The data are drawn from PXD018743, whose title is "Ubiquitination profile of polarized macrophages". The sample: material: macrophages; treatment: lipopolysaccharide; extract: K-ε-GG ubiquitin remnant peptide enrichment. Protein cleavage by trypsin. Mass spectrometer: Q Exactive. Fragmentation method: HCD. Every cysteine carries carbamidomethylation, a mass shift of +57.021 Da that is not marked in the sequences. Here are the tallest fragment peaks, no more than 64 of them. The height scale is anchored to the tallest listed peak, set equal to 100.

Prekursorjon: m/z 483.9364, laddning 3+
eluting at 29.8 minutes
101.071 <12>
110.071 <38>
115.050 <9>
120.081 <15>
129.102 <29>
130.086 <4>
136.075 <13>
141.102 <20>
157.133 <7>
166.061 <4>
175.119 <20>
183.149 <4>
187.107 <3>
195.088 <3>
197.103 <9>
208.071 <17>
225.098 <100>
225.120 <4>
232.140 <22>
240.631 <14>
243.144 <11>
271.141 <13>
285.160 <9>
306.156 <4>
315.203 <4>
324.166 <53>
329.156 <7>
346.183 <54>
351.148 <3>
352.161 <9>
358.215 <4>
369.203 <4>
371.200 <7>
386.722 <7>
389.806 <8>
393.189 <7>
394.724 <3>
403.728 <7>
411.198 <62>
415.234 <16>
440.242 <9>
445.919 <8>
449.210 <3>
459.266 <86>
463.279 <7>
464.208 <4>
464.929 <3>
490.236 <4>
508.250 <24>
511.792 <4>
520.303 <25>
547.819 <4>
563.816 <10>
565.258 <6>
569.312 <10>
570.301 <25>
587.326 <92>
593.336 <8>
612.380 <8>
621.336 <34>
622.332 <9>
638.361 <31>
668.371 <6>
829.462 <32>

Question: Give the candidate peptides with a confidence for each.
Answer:
- SHVSPIK[GG]QLNGR (0.99)

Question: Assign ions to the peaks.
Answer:
mz,ion
101.071,Q immonium
110.071,H immonium
175.119,y1
187.107,VS internal
197.103,a2
225.098,b2
232.140,y2
306.156,b3-H2O
324.166,b3
329.156,y3-NH3
346.183,y3
371.200,K[GG]Q internal
393.189,b4-H2O
411.198,b4
415.234,y6 2+
459.266,y4
490.236,b5-H2O
508.250,b5
511.792,y8-NH3 2+
520.303,y8 2+
563.816,y9 2+
570.301,y5-NH3
587.326,y5
593.336,a6
621.336,b6
829.462,y6

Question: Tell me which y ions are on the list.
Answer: y1, y2, y3, y4, y5, y6, y8 and y9.

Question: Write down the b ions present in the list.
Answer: b2, b3, b4, b5 and b6.

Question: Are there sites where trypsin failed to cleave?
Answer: No site was missed.

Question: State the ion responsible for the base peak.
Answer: m/z 225.098 is labelled b2, which refers to the first 2 residues (SH), charge 1+.